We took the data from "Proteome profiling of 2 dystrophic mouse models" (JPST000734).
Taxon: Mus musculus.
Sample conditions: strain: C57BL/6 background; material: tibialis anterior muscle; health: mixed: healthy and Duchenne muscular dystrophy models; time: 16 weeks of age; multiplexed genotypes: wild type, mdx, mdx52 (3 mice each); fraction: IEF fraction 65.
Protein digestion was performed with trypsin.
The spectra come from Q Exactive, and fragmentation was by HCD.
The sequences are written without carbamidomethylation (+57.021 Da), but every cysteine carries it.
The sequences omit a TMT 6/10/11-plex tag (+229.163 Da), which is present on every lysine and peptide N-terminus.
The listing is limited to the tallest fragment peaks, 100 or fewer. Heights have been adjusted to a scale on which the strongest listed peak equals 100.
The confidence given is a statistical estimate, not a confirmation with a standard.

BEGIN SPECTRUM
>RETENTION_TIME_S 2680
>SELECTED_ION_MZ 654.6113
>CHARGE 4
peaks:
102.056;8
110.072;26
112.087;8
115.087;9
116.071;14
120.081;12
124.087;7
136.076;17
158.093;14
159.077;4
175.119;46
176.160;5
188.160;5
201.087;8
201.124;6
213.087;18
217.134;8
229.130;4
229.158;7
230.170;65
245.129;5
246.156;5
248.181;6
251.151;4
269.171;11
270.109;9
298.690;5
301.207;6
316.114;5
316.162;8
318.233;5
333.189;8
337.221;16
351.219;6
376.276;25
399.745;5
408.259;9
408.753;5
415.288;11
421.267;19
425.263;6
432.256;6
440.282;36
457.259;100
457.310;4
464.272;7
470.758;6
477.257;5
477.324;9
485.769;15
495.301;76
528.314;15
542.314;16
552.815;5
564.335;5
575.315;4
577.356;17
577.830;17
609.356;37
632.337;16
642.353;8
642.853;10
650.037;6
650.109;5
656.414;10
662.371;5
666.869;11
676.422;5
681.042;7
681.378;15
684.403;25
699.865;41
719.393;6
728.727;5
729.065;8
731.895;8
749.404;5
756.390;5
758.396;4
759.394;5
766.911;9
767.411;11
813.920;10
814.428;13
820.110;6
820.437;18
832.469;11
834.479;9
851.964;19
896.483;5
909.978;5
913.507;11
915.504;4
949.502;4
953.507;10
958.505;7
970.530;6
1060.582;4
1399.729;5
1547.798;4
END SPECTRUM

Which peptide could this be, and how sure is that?
1. ARPFPDGLAEDIDKGE[Methyl]VSAR (high)

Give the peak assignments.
[(102.056, "imm(E)"), (112.087, "imm(R-NH3)"), (120.081, "imm(F)"), (158.093, "y1-NH3+"), (159.077, "internal-SA"), (175.119, "y1+"), (201.087, "internal-AE"), (213.087, "internal-PD"), (217.134, "internal-PF-CO"), (229.130, "y2-NH3+"), (229.158, "b2++"), (230.170, "intact tag"), (245.129, "internal-PF"), (246.156, "y2+"), (269.171, "b3-NH3++"), (270.109, "internal-PDG"), (301.207, "b1+"), (316.114, "internal-AED"), (316.162, "y3-NH3+"), (333.189, "y3+"), (351.219, "b4++"), (399.745, "b5++"), (415.288, "internal-KG"), (432.256, "y4+"), (440.282, "b2-NH3+"), (457.259, "b6++"), (457.310, "b2+"), (477.257, "b7-NH3++"), (485.769, "b7++"), (495.301, "y7++"), (542.314, "b8++"), (552.815, "y8++"), (575.315, "y5+"), (577.830, "b9++"), (609.356, "y9++"), (632.337, "y6+"), (642.353, "b10++"), (642.853, "b10++ M+1"), (650.109, "precursor-H2O++++"), (666.869, "y10++"), (681.042, "b15+++"), (681.378, "b15+++ M+1"), (684.403, "b4-NH3+"), (699.865, "b11++"), (728.727, "b16+++"), (729.065, "b16+++ M+1"), (758.396, "y12-NH3++"), (766.911, "y12++"), (767.411, "y12++ M+1"), (813.920, "b13++"), (814.428, "b13++ M+1"), (851.964, "y14++"), (896.483, "b6-NH3+"), (913.507, "b6+"), (953.507, "b7-NH3+"), (970.530, "b7+")]

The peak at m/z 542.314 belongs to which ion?
m/z 542.314 is assigned as b8++, that is, the first 8 residues (ARPFPDGL), charge 2+.